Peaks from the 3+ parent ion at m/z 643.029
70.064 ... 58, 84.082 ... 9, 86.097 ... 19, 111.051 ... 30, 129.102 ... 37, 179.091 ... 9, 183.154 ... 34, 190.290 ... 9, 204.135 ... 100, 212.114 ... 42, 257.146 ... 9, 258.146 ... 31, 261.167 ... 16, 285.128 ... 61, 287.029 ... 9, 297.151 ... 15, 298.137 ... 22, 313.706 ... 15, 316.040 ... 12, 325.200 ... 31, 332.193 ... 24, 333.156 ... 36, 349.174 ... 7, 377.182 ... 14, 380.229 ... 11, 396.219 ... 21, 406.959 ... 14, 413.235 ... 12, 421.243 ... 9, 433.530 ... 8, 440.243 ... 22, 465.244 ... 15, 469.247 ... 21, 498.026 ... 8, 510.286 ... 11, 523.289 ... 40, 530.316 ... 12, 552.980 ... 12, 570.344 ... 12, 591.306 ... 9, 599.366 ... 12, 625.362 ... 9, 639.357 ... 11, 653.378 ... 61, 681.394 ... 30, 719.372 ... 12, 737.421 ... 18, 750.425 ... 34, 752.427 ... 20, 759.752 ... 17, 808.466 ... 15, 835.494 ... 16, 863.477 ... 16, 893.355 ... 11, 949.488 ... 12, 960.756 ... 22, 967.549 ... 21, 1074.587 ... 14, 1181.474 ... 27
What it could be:
  ALHFLAVTNPLNLFATGK | 99%
Formula: C91H143N23O23; Calculated mass: 1926.0727 Da; Intensity explained: 41%; Bonds covered: 9 of 17; Neutral mass: 1926.065 Da; Order not fixed by the main ion series: A1-F4, L5-A6, N12-L13, F14-T16, G17-K18
Peak assignments:
* 204.14 = y2 +GK
* 523.29 = y5 +FAT
* 750.43 = y7 +NL
* 863.48 = y8 +L
* 1074.59 = y10 +NP
* 469.25 = b4
* 653.38 = b6 +LA
* 752.43 = b7 +V
* 967.55 = b9 +TN
* 129.10 = y1-H2O
* 835.49 = b8-H2O
* 949.49 = b9-H2O
* 332.19 = int FLA
* 377.18 = int FATG
* 70.06 = imm. P
* 84.08 = imm. K-NH3
* 86.10 = imm. L/I

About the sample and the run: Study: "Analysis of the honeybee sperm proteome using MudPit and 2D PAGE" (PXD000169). This sample is of Apis mellifera origin. Experimental condition: material: sperm; time: adult male, 2-3 weeks after emergence; method: MudPIT, strong cation exchange then C18, Agilent QTOF. The protein sample was treated with trypsin for digestion.